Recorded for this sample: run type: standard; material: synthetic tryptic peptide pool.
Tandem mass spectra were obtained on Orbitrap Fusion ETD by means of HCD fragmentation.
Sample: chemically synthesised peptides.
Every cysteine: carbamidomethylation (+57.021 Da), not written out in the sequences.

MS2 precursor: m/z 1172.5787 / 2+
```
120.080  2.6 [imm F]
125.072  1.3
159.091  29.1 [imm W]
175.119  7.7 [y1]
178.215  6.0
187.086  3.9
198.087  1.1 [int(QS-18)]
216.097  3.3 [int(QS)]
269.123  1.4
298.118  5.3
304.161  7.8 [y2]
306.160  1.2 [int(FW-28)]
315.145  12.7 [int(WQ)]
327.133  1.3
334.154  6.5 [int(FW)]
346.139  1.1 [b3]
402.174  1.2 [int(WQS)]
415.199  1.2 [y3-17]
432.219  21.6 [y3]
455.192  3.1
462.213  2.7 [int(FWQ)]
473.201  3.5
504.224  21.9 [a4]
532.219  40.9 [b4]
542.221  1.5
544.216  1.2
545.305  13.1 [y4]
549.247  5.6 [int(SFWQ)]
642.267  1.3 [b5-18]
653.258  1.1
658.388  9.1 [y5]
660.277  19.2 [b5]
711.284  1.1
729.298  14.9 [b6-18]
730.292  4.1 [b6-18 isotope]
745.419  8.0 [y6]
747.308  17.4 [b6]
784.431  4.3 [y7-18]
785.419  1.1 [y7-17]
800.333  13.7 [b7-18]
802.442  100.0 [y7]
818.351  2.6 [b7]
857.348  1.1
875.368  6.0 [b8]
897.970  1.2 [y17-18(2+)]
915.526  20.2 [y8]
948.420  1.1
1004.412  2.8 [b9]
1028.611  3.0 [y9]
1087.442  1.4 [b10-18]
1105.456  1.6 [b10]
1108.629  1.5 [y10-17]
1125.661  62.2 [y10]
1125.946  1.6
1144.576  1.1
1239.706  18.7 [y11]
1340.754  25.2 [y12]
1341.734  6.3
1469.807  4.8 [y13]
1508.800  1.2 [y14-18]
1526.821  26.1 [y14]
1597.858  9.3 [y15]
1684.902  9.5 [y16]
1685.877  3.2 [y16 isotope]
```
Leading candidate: [Gln->pyro-Glu]-QSFWQSAGETNPLIGSLIQER 99%
Mass error: -2.8 ppm
Intensity explained: 93%
Cleavages seen: 18 of 20
Measured neutral mass: 2343.143 Da
Order taken from the database: Q1-F3